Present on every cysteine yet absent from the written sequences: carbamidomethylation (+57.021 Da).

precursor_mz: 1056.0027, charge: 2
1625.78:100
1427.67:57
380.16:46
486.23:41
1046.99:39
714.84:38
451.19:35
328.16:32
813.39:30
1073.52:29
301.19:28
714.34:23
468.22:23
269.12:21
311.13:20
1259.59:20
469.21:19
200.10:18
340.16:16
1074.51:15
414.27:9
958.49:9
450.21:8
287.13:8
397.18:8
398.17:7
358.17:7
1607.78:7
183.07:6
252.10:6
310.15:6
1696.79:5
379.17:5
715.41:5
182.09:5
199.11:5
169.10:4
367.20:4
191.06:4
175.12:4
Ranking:
1. QAQSAPTPAWDEDTAQIGPK: secure
Theoretical neutral mass: 2109.9967 Da | Backbone bonds with an ion: 10 of 19 | From protein: Zinc finger protein 692 (ZNF692, Q9BU19) | Position in protein: 298-317 | Species: Homo sapiens | Stretches of unproven order: Q1-A2, P6-T7, P8-A9, E12-Q16, G18-K20
Assigned peaks:
- 1625.78: y15
- 1427.67: y13
- 486.23: b5
- 1046.99: prec-H2O 2+
- 714.84: y13 2+ isotope
- 328.16: b3
- 813.39: y15 2+
- 1073.52: y10
- 301.19: y3
- 714.34: y13 2+
- 468.22: b5-H2O
- 269.12: int(AQS-H2O)
- 311.13: b3-NH3
- 1259.59: y11
- 469.21: b5-NH3
- 200.10: b2
- 414.27: y4
- 958.49: y9
- 287.13: int(AQS)
- 397.18: b4-H2O
- 398.17: b4-NH3
- 358.17: int(AQSA)
- 1607.78: y15-H2O
- 183.07: b2-NH3
- 310.15: b3-H2O
- 1696.79: y16
- 182.09: b2-H2O
- 199.11: int(PT)
- 169.10: int(AP)
- 367.20: int(APTP)

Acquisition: Source organism: Homo sapiens. Precursors were fragmented using HCD.